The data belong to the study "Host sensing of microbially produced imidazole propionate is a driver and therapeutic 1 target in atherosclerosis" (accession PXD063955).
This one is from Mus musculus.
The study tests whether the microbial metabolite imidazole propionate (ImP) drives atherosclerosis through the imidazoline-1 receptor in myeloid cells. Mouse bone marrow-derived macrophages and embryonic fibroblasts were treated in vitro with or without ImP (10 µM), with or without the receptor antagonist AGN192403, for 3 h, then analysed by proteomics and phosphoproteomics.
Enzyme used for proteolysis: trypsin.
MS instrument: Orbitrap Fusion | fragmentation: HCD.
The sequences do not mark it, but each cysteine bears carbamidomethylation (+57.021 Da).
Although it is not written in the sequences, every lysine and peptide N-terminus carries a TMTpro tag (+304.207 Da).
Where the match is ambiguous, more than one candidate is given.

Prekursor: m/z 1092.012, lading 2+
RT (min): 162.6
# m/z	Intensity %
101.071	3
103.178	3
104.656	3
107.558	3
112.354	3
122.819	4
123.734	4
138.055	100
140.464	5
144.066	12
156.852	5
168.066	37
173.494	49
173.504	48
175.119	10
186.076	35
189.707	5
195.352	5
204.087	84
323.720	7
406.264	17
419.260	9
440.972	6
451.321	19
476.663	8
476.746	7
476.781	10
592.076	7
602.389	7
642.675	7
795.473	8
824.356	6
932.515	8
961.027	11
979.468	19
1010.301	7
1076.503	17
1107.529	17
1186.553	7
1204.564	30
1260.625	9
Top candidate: NTSEQDQPMGGWEMIR (confidence 0.90)
Elemental formula: C85[13C]7H144N24[15N]2O31S2 | Monoisotopic mass: 2182.0108 Da | Share of listed intensity explained: 11% | Cleavages seen: 4 of 15 | Protein match: Lamin-B1 (Lmnb1, P14733) | Taxon: Mus musculus | Measured neutral mass: 2182.009 Da | Residues whose order the peaks leave open: T2-D6, P8-I15
Peak annotations: 101.071 imm. Q; 175.119 y1; 419.260 b1; 979.468 b6; 1076.503 y9; 1107.529 b7